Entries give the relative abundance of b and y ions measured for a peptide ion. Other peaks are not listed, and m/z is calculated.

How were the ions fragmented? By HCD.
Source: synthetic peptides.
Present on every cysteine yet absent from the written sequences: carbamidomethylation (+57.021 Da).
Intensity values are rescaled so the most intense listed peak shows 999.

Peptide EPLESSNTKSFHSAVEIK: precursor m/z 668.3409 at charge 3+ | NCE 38
[147.113, 969] (y(1))
[227.103, 40] (b(2))
[260.197, 999] (y(2))
[340.187, 80] (b(3))
[389.239, 240] (y(3))
[392.222, 130] (y(7)^2)
[488.308, 220] (y(4))
[559.345, 160] (y(5))
[623.843, 70] (y(11)^2)
[646.377, 430] (y(6))
[680.865, 60] (y(12)^2)
[724.381, 70] (y(13)^2)
[758.357, 270] (b(14)^2)
[767.897, 260] (y(14)^2)
[783.436, 310] (y(7))
[832.418, 130] (y(15)^2)
[930.504, 240] (y(8))
[1017.536, 410] (y(9))
[1145.631, 140] (y(10))

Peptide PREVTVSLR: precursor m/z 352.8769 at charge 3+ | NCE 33
[175.119, 569] (y(1))
[192.106, 100] (b(3)^2)
[241.640, 30] (b(4)^2)
[254.161, 260] (b(2))
[288.203, 160] (y(2))
[292.164, 20] (b(5)^2)
[375.235, 999] (y(3))
[383.204, 390] (b(3))
[385.214, 20] (b(7)^2)
[474.303, 420] (y(4))
[480.285, 30] (y(8)^2)
[482.272, 280] (b(4))
[575.351, 120] (y(5))
[583.320, 260] (b(5))
[682.388, 20] (b(6))

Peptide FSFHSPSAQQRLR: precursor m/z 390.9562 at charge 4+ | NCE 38
[175.119, 450] (y(1))
[235.108, 40] (b(2))
[260.121, 10] (b(4)^2)
[288.203, 100] (y(2))
[319.186, 20] (y(8)^3)
[350.714, 30] (y(5)^2)
[386.233, 110] (y(6)^2)
[393.883, 90] (y(10)^3)
[429.749, 340] (y(7)^2)
[444.304, 10] (y(3))
[478.275, 999] (y(8)^2)
[521.791, 849] (y(9)^2)
[590.321, 120] (y(10)^2)
[700.421, 10] (y(5))
[771.458, 30] (y(6))
[858.490, 60] (y(7))
[955.543, 60] (y(8))
[1042.575, 10] (y(9))

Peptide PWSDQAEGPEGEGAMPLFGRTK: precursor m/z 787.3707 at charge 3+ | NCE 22
[284.139, 428] (b(2))
[409.748, 428] (y(7)^2)
[773.888, 428] (y(15)^2)
[814.337, 428] (b(7))
[818.488, 999] (y(7))
[838.409, 143] (y(16)^2)
[873.928, 285] (y(17)^2)
[937.957, 143] (y(18)^2)
[995.470, 143] (y(19)^2)
[1038.986, 999] (y(20)^2)
[1132.026, 143] (y(21)^2)

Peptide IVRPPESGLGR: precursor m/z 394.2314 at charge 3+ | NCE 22
[213.160, 70] (b(2))
[232.140, 40] (y(2))
[245.143, 30] (y(5)^2)
[345.224, 30] (y(3))
[346.708, 70] (b(6)^2)
[369.261, 30] (b(3))
[390.224, 20] (b(7)^2)
[402.246, 90] (y(4))
[406.717, 40] (y(8)^2)
[466.314, 20] (b(4))
[484.767, 879] (y(9)^2)
[489.278, 210] (y(5))
[534.301, 999] (y(10)^2)
[692.409, 50] (b(6))
[812.426, 20] (y(8))
[836.462, 10] (b(8))

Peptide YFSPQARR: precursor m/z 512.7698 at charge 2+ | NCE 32
[175.119, 999] (y(1))
[311.139, 742] (b(2))
[314.188, 599] (y(5)^2)
[357.704, 657] (y(6)^2)
[398.171, 157] (b(3))
[402.257, 86] (y(3))
[431.238, 314] (y(7)^2)
[627.369, 371] (y(5))
[714.401, 514] (y(6))
[850.421, 328] (b(7))
[861.469, 114] (y(7))

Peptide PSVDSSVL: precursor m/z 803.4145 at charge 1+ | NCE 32
[185.092, 410] (b(2))
[231.170, 50] (y(2))
[284.160, 240] (b(3))
[399.187, 999] (b(4))
[486.219, 270] (b(5))
[573.251, 200] (b(6))
[672.320, 90] (b(7))

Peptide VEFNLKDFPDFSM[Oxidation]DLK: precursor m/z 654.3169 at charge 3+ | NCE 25
[147.113, 10] (y(1))
[229.118, 290] (b(2))
[260.197, 50] (y(2))
[376.187, 20] (b(3))
[378.683, 20] (y(6)^2)
[484.723, 230] (y(8)^2)
[497.256, 10] (b(8)^2)
[558.258, 20] (y(9)^2)
[603.295, 30] (b(10)^2)
[609.291, 50] (y(5))
[679.818, 60] (y(11)^2)
[736.361, 70] (y(12)^2)
[756.360, 70] (y(6))
[793.382, 140] (y(13)^2)
[846.436, 40] (b(7))
[851.377, 10] (b(14)^2)
[866.916, 999] (y(14)^2)
[871.387, 80] (y(7))
[931.438, 250] (y(15)^2)
[968.439, 110] (y(8))
[993.504, 90] (b(8))
[1115.508, 20] (y(9))
[1205.584, 20] (b(10))
[1230.535, 40] (y(10))
[1358.630, 10] (y(11))

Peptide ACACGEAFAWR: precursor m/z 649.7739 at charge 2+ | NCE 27
[175.119, 70] (y(1))
[232.075, 509] (b(2))
[303.112, 190] (b(3))
[361.198, 90] (y(2))
[432.235, 150] (y(3))
[463.143, 30] (b(4))
[498.721, 50] (y(8)^2)
[534.240, 20] (y(9)^2)
[579.304, 150] (y(4))
[614.255, 110] (y(10)^2)
[650.341, 320] (y(5))
[720.244, 20] (b(7))
[779.383, 110] (y(6))
[836.405, 559] (y(7))
[996.436, 649] (y(8))
[1067.473, 999] (y(9))
[1124.429, 20] (b(10))

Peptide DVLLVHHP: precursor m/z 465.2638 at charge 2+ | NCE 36
[116.071, 290] (y(1))
[215.103, 999] (b(2))
[245.132, 20] (y(4)^2)
[253.130, 699] (y(2))
[301.674, 60] (y(5)^2)
[328.187, 320] (b(3))
[358.216, 60] (y(6)^2)
[390.188, 280] (y(3))
[441.271, 90] (b(4))
[489.257, 290] (y(4))
[540.339, 10] (b(5))
[602.341, 280] (y(5))
[677.398, 20] (b(6))
[715.425, 170] (y(6))

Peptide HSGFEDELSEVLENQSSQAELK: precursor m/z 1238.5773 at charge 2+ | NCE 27
[147.113, 70] (y(1))
[225.098, 370] (b(2))
[260.197, 170] (y(2))
[389.239, 110] (y(3))
[429.188, 80] (b(4))
[460.277, 130] (y(4))
[558.231, 180] (b(5))
[588.335, 60] (y(5))
[673.258, 330] (b(6))
[675.367, 130] (y(6))
[762.399, 220] (y(7))
[802.300, 220] (b(7))
[857.881, 40] (b(15)^2)
[890.458, 120] (y(8))
[915.384, 420] (b(8))
[1002.416, 170] (b(9))
[1004.501, 390] (y(9))
[1044.461, 120] (b(19)^2)
[1108.983, 50] (b(20)^2)
[1126.532, 50] (y(20)^2)
[1131.459, 300] (b(10))
[1133.543, 370] (y(10))
[1165.525, 80] (b(21)^2)
[1170.048, 60] (y(21)^2)
[1230.527, 999] (b(11))
[1246.627, 500] (y(11))
[1343.611, 410] (b(12))
[1345.696, 250] (y(12))
[1472.654, 320] (b(13))
[1474.738, 160] (y(13))
[1561.770, 360] (y(14))
[1586.697, 110] (b(14))
[1674.854, 140] (y(15))
[1714.755, 80] (b(15))
[1801.787, 60] (b(16))
[1803.897, 140] (y(16))
[1888.820, 50] (b(17))
[1918.924, 80] (y(17))

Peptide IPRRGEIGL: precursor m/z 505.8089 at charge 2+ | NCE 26
[132.102, 50] (y(1))
[189.123, 60] (y(2))
[262.177, 30] (b(4)^2)
[355.209, 160] (b(6)^2)
[400.741, 40] (y(7)^2)
[411.751, 50] (b(7)^2)
[440.262, 50] (b(8)^2)
[449.267, 999] (y(8)^2)
[488.271, 60] (y(5))
[523.346, 20] (b(4))
[644.373, 30] (y(6))

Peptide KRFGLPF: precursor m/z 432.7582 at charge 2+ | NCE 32
[166.086, 20] (y(1))
[263.139, 999] (y(2))
[285.203, 40] (b(2))
[301.692, 60] (b(5)^2)
[350.219, 150] (b(6)^2)
[432.272, 20] (b(3))
[489.293, 130] (b(4))
[602.377, 809] (b(5))
[736.414, 30] (y(6))

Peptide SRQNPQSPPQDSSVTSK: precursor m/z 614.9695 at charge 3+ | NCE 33
[147.113, 30] (y(1))
[234.145, 60] (y(2))
[244.140, 20] (b(2))
[292.151, 90] (b(5)^2)
[335.193, 70] (y(3))
[356.180, 70] (b(6)^2)
[372.199, 30] (b(3))
[399.696, 140] (b(7)^2)
[434.261, 10] (y(4))
[448.223, 30] (b(8)^2)
[474.735, 240] (y(9)^2)
[486.242, 480] (b(4))
[521.293, 20] (y(5))
[523.262, 999] (y(10)^2)
[566.778, 30] (y(11)^2)
[583.295, 30] (b(5))
[608.325, 80] (y(6))
[679.333, 20] (y(13)^2)
[711.353, 240] (b(6))
[723.352, 110] (y(7))
[798.385, 470] (b(7))
[800.384, 10] (y(15)^2)
[851.411, 80] (y(8))
[948.463, 460] (y(9))
[1045.516, 380] (y(10))
[1132.548, 150] (y(11))